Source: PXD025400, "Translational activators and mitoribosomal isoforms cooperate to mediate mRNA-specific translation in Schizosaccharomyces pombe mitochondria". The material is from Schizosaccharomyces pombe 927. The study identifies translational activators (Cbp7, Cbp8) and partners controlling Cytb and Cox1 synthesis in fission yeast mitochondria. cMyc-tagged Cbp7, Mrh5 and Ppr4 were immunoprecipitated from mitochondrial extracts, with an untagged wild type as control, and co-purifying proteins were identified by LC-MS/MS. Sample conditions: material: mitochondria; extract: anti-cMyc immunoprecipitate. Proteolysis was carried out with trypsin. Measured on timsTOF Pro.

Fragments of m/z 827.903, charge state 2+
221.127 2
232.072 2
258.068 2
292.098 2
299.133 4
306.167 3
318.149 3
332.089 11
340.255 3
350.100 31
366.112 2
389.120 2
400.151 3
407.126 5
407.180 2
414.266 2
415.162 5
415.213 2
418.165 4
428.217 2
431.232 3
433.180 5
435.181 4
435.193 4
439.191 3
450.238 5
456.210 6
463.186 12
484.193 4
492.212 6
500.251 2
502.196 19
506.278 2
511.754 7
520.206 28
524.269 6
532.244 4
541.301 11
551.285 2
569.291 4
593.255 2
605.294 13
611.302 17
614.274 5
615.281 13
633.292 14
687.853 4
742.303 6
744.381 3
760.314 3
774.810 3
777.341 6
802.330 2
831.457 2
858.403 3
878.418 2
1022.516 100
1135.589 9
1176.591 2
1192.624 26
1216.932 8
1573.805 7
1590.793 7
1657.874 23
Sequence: DSM[Oxidation]IGLPSNLSDYVK (probable, 90%)
Modifications: oxidation on M3 | Calculated mass: 1653.7920 Da | Share of listed intensity explained: 66% | Cleavages seen: 6 of 14 | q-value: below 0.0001 | Source protein: Probable pyruvate dehydrogenase protein X component, mitochondrial (SPCC1259.09c, O94709) | Position in protein: 358-372 | Neutral mass: 1653.791 Da | Residues the ladder does not order: D1-M3, P7-L10, D12-K15
Assignments:
PSN internal 299.133
M[Oxidation]IG internal 318.149
b3-H2O 332.089
b3 350.100
M[Oxidation]IGL internal 431.232
a4 435.193
b5-CH4SO 456.210
b4 463.186
a5 492.212
b5-H2O 502.196
y9++ 511.754
b5 520.206
y4 524.269
b6-CH4SO 569.291
a6 605.294
y5 611.302
PSNLSD internal 614.274
b6-H2O 615.281
b6 633.292
y9 1022.516
y10 1135.589
y11 1192.624